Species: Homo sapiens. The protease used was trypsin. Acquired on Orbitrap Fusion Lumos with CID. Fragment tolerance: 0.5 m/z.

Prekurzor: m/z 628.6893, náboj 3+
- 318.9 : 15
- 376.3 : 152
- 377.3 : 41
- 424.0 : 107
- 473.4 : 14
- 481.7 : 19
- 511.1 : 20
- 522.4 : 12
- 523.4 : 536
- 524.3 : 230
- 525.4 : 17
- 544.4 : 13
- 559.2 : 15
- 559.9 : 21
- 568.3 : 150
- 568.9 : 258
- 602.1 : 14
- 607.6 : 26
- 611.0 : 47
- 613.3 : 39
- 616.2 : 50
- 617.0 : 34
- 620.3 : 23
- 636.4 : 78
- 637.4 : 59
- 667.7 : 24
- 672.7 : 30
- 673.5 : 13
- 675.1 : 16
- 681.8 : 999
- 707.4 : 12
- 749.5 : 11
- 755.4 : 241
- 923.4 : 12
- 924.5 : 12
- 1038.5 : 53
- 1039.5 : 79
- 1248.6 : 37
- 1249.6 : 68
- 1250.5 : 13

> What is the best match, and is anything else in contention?
(tmt)-YSLNTDDPLIFK(tmt)
Est. probability: 99%

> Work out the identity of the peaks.
681.8 b10++; 523.4 y2; 755.4 b11++; 524.3 y2 isotope; 376.3 y1; 568.3 b8++; 424.0 y5++; 636.4 y3; 1038.5 b7; 377.3 y1 isotope; 1248.6 b9; 707.4 b4; 923.4 b6; 749.5 y4

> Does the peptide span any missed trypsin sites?
No.

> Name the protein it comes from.
Adenosine deaminase (ADA, P00813), residues 290 to 301.

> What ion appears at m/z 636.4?
The m/z 636.4 peak is y3, meaning the last 3 residues (IFK), charge 1+.